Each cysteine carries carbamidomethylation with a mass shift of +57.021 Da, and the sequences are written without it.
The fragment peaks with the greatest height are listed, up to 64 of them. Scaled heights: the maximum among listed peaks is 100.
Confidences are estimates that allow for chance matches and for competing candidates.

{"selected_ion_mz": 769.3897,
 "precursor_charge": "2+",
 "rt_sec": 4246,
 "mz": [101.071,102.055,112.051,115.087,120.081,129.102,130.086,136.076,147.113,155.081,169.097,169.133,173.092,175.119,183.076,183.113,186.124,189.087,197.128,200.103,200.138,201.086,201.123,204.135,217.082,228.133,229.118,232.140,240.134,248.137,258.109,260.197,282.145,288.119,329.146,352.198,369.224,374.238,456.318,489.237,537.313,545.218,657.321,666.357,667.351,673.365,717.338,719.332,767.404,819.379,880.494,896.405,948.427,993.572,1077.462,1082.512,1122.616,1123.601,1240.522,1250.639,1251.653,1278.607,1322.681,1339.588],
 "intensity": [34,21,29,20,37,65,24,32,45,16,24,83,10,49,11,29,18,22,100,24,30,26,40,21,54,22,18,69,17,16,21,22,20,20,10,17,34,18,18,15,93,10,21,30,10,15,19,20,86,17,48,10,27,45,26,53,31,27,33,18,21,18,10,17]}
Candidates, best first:
* SEAQELLTEPAPPR (90%)
Chemical formula: C66H108N18O24; Monoisotopic mass: 1536.7784 Da; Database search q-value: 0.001; Source protein: Septin-type G domain-containing protein (D9Q98_001397, A0A9D4Z215); Organism: Chlorella vulgaris; Precursor neutral mass: 1536.765 Da; Residues whose order the peaks leave open: S1-E2, P10-A11
What each peak is: [(537.31, "y5"), (767.40, "y7"), (217.08, "b2"), (175.12, "y1"), (880.49, "y8"), (993.57, "y9"), (369.22, "y3"), (101.07, "immonium Q"), (1122.62, "y10"), (666.36, "y6"), (189.09, "a2"), (102.06, "immonium E"), (288.12, "b3"), (352.20, "y3-NH3"), (545.22, "b5"), (329.15, "int. EAQ")]

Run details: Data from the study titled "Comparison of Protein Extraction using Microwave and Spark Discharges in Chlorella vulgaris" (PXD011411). In terms of species, the sample is from Chlorella vulgaris. Digestion was done with trypsin. Acquired on Q Exactive with HCD.